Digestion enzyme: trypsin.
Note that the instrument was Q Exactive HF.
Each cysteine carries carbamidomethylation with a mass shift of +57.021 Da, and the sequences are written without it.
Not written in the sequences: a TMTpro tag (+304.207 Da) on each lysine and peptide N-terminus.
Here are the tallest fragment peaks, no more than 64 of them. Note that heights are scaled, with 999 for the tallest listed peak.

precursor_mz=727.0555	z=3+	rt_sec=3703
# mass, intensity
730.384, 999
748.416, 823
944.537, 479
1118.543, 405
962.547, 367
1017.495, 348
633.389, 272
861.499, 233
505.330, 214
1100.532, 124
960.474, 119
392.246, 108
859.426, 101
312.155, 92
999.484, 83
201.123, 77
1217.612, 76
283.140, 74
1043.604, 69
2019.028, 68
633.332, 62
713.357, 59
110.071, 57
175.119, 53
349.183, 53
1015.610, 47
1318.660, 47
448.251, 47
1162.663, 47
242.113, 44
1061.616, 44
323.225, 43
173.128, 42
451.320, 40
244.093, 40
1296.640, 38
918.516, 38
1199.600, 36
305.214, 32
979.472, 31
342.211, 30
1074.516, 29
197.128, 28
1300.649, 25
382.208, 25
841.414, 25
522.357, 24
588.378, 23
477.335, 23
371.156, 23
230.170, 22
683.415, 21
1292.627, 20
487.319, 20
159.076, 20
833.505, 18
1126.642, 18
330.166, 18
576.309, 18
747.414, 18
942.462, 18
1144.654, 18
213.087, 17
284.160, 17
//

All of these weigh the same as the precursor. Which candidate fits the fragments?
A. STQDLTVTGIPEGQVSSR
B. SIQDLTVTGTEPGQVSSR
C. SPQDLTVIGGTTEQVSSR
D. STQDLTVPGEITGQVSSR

Answer: B
Matched b and y ions per candidate: 7 for A, 20 for B, 5 for C and 6 for D.

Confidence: 0.99
Identified fragments: [(730.38, "y7"), (748.42, "b4"), (944.54, "b6-H2O"), (1118.54, "y11"), (962.55, "b6"), (1017.50, "y10"), (633.39, "b3"), (861.50, "b5"), (505.33, "b2"), (1100.53, "y11-H2O"), (960.47, "y9"), (392.25, "b1"), (859.43, "y8"), (312.16, "int DLT-H2O"), (999.48, "y10-H2O"), (201.12, "int TV"), (1217.61, "y12"), (283.14, "int PGQ"), (1043.60, "b7-H2O"), (633.33, "y6"), (713.36, "y7-NH3"), (175.12, "y1"), (349.18, "y3"), (1318.66, "y13"), (448.25, "y4"), (1162.66, "b8"), (1061.62, "b7"), (173.13, "int TV-CO"), (244.09, "int QD"), (1199.60, "y12-H2O"), (305.21, "whole tag"), (1300.65, "y13-H2O"), (382.21, "int PGQV"), (841.41, "y8-H2O"), (477.34, "a2"), (487.32, "b2-H2O"), (159.08, "int TG"), (833.51, "a5"), (330.17, "int DLT"), (576.31, "y5"), (942.46, "y9-H2O"), (1144.65, "b8-H2O")]